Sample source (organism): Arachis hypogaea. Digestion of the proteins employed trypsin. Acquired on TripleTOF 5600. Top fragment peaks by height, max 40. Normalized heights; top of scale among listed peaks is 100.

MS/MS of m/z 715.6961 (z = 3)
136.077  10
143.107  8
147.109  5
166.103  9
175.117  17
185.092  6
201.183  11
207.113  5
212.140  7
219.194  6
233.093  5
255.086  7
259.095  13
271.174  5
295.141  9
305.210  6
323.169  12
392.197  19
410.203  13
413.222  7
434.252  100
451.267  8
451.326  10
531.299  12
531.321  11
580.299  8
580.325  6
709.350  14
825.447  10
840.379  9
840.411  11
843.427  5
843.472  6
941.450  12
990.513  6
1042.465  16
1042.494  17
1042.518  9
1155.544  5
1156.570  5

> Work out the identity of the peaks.
- 175.117: y1+
- 451.267: y3+
- 580.299: y4+
- 709.350: y5+
- 840.379: y6+
- 941.450: y7+
- 1042.494: y8+
- 1155.544: y9+
- 434.252: b1+
- 531.299: b2+
- 990.513: b6+
- 271.174: y2-NH3+
- 825.447: b5-H2O+
- 233.093: int. TM
- 323.169: int. PPQ
- 410.203: int. PPQS
- 136.077: immonium Y
- 305.210: cleaved tag

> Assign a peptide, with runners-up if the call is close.
1. (+304.21)-EPPQSFLTTMEEYIR 99%

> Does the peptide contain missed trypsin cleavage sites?
No missed sites.

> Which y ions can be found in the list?
y1, y3, y4, y5, y6, y7, y8 and y9.

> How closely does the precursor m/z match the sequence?
The expected m/z is 715.6995, making the error -4.7 ppm.

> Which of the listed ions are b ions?
b1, b2 and b6.